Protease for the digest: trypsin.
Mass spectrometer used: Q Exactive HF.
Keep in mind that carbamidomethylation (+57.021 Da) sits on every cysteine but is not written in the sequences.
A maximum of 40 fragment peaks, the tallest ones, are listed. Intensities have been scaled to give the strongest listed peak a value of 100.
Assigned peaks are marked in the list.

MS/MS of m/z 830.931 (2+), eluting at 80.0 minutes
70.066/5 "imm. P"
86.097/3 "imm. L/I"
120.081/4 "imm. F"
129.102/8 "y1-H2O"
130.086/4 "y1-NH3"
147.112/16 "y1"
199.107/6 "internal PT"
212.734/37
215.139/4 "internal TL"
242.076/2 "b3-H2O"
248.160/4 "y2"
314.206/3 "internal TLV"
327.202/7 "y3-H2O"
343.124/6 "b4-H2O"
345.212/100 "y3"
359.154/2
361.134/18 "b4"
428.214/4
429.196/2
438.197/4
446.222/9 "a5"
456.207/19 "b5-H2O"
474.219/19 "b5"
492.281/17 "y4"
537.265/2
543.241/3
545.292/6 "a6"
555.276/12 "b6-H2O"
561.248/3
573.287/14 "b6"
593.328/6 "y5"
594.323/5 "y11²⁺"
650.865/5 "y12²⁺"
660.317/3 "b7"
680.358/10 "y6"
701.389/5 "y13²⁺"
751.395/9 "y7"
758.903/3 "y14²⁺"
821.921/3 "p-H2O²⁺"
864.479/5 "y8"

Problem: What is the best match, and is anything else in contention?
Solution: GSDTLVSHLASTFPTK (near certain)

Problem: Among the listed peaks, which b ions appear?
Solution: b4, b5, b6 and b7.